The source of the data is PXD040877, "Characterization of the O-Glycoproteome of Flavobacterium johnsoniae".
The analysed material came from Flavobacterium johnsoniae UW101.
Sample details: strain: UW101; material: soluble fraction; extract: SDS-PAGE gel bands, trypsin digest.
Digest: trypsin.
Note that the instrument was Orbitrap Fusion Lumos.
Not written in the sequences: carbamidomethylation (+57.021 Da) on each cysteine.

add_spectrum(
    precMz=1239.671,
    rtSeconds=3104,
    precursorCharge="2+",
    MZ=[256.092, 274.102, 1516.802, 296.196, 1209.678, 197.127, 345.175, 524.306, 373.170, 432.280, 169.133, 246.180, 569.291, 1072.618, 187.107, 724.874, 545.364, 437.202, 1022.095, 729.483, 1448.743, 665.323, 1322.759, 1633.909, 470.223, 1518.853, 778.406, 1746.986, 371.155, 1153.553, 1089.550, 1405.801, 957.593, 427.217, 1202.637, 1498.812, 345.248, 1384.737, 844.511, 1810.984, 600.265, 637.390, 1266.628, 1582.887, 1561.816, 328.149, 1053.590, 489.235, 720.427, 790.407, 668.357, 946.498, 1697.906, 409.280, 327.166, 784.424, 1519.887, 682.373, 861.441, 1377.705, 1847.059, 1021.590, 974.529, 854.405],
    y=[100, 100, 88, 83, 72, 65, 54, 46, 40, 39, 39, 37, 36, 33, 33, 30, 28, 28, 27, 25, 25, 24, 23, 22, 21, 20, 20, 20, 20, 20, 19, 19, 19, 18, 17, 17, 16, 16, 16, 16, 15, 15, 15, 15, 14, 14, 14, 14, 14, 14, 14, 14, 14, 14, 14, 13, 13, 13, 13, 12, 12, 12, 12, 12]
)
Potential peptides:
- GTDVPVVLDLM[Oxidation]IHDIDAILSVVK: very high, 99%
Mods: oxidation on M11; Theoretical neutral mass: 2477.3451 Da; Share of listed intensity explained: 66%; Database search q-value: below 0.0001; Precursor neutral mass: 2477.327 Da; Order taken from the database: G1-D3, L10-M11, A17-I18, V22-K23
Labelled peaks:
169.133: internal VP-CO
187.107: internal SV
197.127: internal VP
246.180: y2
256.092: b3-H2O
274.102: b3
296.196: internal VPV
345.175: a4
345.248: y3
373.170: b4
409.280: internal PVVL
432.280: y4
470.223: b5
489.235: internal LDLM[Oxidation]
524.306: internal PVVLD
545.364: y5
569.291: b6
637.390: internal PVVLDL
668.357: b7
729.483: y7
844.511: y8
957.593: y9
1021.590: y19-CH4SO++
1022.095: y19-CH4SO++ 13C
1053.590: y19++
1072.618: y10
1209.678: y11
1322.759: y12
1405.801: y13-CH4SO
1582.887: y14
1633.909: y15-CH4SO
1697.906: y15
1746.986: y16-CH4SO
1810.984: y16